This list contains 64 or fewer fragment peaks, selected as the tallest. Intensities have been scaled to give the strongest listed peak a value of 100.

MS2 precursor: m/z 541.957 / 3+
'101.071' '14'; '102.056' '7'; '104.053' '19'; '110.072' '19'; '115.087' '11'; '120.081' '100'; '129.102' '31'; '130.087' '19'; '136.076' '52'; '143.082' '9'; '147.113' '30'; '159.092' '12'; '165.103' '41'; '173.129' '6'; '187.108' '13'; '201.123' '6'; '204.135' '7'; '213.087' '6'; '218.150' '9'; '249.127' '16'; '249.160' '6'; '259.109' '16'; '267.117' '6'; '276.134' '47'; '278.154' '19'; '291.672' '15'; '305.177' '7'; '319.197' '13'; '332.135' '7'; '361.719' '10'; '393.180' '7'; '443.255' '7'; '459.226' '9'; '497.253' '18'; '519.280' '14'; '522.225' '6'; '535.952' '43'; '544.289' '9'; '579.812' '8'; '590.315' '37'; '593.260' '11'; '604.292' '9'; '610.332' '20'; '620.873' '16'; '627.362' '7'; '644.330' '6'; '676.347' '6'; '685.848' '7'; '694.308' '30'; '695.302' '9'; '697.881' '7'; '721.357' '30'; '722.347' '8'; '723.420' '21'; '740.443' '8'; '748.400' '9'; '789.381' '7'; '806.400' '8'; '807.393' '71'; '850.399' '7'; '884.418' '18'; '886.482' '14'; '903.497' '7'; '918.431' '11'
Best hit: QTQRILYMAAETAK
Match confidence: 0.99
Other candidates: n/a
PTMs: none | Elemental formula: C70H118N20O22S | Calculated mass: 1622.8450 Da | Bonds covered: 10 of 13 | From protein: Glycine N-acyltransferase (GLYAT, Q6IB77) | Position in protein: 128-141 | Measured neutral mass: 1622.849 Da | Order taken from the database: Q3-I5, A10-E11
Peak assignments:
m/z 101.071: a(1)
m/z 102.056: E immonium
m/z 104.053: M immonium
m/z 115.087: AA-CO internal
m/z 129.102: y(1)-H2O
m/z 130.087: y(1)-NH3
m/z 136.076: Y immonium
m/z 143.082: AA internal
m/z 147.113: y(1)
m/z 201.123: y(2)-NH3
m/z 213.087: b(2)-NH3
m/z 218.150: y(2)
m/z 249.127: b(4)-NH3(2+)
m/z 305.177: b(5)-H2O(2+)
m/z 319.197: y(3)
m/z 361.719: b(6)-H2O(2+)
m/z 443.255: b(7)-H2O(2+)
m/z 497.253: b(4)-NH3
m/z 519.280: y(5)
m/z 535.952: precursor-H2O(3+)
m/z 544.289: b(9)-H2O(2+)
m/z 579.812: b(10)-H2O(2+)
m/z 590.315: y(6)
m/z 610.332: b(5)-NH3
m/z 627.362: b(5)
m/z 644.330: b(11)-H2O(2+)
m/z 697.881: y(12)(2+)
m/z 721.357: y(7)
m/z 723.420: b(6)-NH3
m/z 740.443: b(6)
m/z 748.400: y(13)(2+)
m/z 884.418: y(8)
m/z 886.482: b(7)-NH3
m/z 903.497: b(7)

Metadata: The sample originates from Homo sapiens. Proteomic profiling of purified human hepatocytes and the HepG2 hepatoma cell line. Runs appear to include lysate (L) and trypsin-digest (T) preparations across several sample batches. Conditions of this sample: method: Q Exactive, LC-MS/MS. Protease for the digest: trypsin. Fragmentation was carried out by HCD.